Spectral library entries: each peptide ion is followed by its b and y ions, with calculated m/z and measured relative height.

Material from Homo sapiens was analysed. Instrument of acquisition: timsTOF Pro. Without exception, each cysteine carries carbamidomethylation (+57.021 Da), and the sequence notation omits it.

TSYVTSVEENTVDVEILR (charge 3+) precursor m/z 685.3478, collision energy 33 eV
401.287 32 y3
451.219 61 b4
530.330 53 y4
552.266 10 b5
629.398 32 y5
639.298 27 b6
738.367 31 b7
744.425 100 y6
843.493 42 y7
867.409 15 b8
944.541 40 y8
996.452 29 b9
1058.584 29 y9
1211.543 43 b11

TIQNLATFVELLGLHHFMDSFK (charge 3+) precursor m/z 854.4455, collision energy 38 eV
343.198 100 b3
381.213 52 y3
457.241 39 b4
774.349 30 y6
960.987 40 y16^2
996.506 49 y17^2
1048.467 32 y8
1110.070 30 y19^2
1174.099 41 y20^2
1218.572 18 y10

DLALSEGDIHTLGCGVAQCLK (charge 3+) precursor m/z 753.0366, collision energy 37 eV
229.118 63 b2
300.155 49 b3
413.239 60 b4
420.228 35 y3
548.286 40 y4
619.323 28 y5
672.332 54 y12^2
686.336 35 b7
718.392 43 y6
728.874 77 y13^2
775.413 35 y7
786.387 66 y14^2
814.898 49 y15^2
879.419 65 y16^2
914.447 55 b9
922.935 46 y17^2
935.444 31 y8
979.477 100 y18^2
992.465 37 y9
1014.996 54 y19^2
1105.549 22 y10
1206.597 25 y11
1343.656 45 y12

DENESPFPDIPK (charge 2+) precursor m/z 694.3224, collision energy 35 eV
244.166 78 y2
357.250 100 y3
359.120 61 b3
472.277 44 y4
488.162 63 b4
569.329 95 y5
575.194 66 b5
813.451 39 y7
819.316 45 b7
900.483 34 y8
1029.525 56 y9
1031.395 43 b9
1144.479 43 b10

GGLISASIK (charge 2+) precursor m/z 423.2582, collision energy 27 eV
228.134 36 b3
347.229 18 y3
418.266 61 y4
505.298 100 y5
618.382 64 y6
731.466 25 y7